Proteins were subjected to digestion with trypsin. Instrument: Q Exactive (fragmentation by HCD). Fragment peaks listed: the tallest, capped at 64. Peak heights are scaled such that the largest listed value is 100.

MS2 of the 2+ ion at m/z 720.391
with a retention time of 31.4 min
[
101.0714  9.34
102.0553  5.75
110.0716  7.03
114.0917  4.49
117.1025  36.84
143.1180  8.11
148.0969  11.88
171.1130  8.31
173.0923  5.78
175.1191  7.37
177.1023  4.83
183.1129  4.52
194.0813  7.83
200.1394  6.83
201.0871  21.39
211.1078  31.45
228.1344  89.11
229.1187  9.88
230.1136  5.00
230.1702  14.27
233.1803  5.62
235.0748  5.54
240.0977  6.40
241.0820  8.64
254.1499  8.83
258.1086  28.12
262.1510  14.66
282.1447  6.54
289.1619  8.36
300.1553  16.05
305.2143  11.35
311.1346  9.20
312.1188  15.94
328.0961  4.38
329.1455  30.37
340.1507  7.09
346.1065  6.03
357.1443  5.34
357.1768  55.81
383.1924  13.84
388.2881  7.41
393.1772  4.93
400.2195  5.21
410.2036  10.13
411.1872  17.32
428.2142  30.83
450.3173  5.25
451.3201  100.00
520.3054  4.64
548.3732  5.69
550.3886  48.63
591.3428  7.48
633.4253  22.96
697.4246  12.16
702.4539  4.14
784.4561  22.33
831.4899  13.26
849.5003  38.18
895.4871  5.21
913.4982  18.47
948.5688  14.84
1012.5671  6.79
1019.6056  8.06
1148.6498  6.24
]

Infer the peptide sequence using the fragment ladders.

The uncharged mass of the precursor at m/z 720.391 (2+) is 1438.767 Da.

y-ion ladder, read starting at the C-terminus, from H2O plus a proton (19.018):
y1 451.3201: +432.3023 = K(+304.21)
y2 550.3886: +99.0685 = V
y3 697.4246: +147.0360 = M(+15.99)
y4 784.4561: +87.0315 = S
y5 913.4982: +129.0421 = E
y6 1012.5671: +99.0689 = V
Gap between the last y ion and the whole peptide (MH+): 427.21 = an unassigned stretch

We read the b series from the N-terminus, starting from a proton (1.007):
b2 228.1344: +227.1271 = a gap that may be A + R, or L/I + N, or Q + V (this step gives no order)
b3 357.1768: +129.0424 = E
b4 428.2142: +71.0374 = A

The steps fix <227.1271>EAVESM[+15.9949]VK[+304.2071], where a mass stands for residues that they leave open.

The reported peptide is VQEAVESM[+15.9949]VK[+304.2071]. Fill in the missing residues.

VQ accounts for the 227.1271 gap (calc. 227.127).
The whole peptide comes to 1438.766 Da, against 1438.767 measured.

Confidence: 99%
Peak assignments: 451.3201 (y1); 228.1344 (b2); 357.1768 (b3); 550.3886 (y2); 849.5003 (y5-CH4SO); 211.1078 (b2-NH3); 428.2142 (b4); 329.1455 (internal-QEA); 258.1086 (internal-QE); 633.4253 (y3-CH4SO); 784.4561 (y4); 201.0871 (internal-EA); 913.4982 (y5); 411.1872 (b4-NH3); 300.1553 (internal-EAV); 948.5688 (y6-CH4SO); 697.4246 (y3); 305.2143 (tag ion); 410.2036 (b4-H2O); 229.1187 (internal-VE); 101.0714 (imm(Q)); 311.1346 (internal-QEA-H2O); 171.1130 (internal-AV); 143.1180 (internal-AV-CO); 1019.6056 (y7-CH4SO); 340.1507 (b3-NH3); 200.1394 (a2); 1012.5671 (y6); 282.1447 (internal-EAV-H2O); 240.0977 (internal-QE-H2O); 1148.6498 (y8-CH4SO); 173.0923 (internal-EA-CO); 102.0553 (imm(E)); 235.0748 (internal-SM[+15.9949]); 400.2195 (a4); 895.4871 (y5-H2O); 230.1136 (internal-QE-CO)